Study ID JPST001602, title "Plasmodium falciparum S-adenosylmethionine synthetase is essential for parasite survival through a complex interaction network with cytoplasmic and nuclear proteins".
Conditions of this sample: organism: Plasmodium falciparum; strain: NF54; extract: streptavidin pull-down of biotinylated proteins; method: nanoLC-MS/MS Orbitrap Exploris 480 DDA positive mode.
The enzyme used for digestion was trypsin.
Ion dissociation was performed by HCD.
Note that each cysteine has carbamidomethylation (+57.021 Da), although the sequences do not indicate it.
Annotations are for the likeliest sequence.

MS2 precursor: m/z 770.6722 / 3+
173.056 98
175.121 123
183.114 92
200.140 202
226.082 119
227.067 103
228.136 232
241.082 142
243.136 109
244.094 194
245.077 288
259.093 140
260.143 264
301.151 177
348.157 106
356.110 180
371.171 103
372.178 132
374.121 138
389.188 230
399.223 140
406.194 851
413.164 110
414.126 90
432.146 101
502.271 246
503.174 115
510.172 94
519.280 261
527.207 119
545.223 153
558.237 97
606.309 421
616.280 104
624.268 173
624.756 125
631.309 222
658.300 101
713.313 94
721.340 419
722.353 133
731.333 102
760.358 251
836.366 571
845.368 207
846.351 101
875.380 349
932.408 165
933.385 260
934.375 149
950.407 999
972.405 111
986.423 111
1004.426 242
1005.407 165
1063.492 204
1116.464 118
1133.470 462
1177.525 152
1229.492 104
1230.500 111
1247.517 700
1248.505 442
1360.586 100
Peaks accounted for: 406.19 = y4 | 519.28 = y5 | 606.31 = y6 | 721.34 = y7 | 836.37 = y8 | 950.41 = y9 | 1063.49 = y10 | 1177.53 = y11 | 260.14 = b2 | 389.19 = b3 | 502.27 = b4 | 631.31 = b5 | 760.36 = b6 | 875.38 = b7 | 1004.43 = b8 | 1133.47 = b9 | 1247.52 = b10 | 624.27 = b10^2 | 1360.59 = b11 | 932.41 = y9-H2O | 933.39 = y9-NH3 | 371.17 = b3-H2O | 986.42 = b8-H2O | 558.24 = b9-H2O^2 | 1229.49 = b10-H2O | 1230.50 = b10-NH3 | 173.06 = internal GD | 200.14 = internal NL-CO | 226.08 = internal EN-H2O | 227.07 = internal ED-H2O | 228.14 = internal NL | 241.08 = internal EE-H2O | 243.14 = internal EL | 244.09 = internal EN | 245.08 = internal ED | 259.09 = internal EE | 301.15 = internal KGD | 356.11 = internal EED-H2O | 372.18 = internal ELE | 374.12 = internal EED
Likeliest peptide: MKELEEDEENLNDDSLKGDS (confidence 0.99)
Molecular formula: C92H148N24O43S
Monoisotopic mass: 2308.9853 Da
Mass error: +4.1 ppm
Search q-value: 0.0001
Neutral mass: 2308.995 Da
Residues the ladder does not order: M1-K2, K17-S20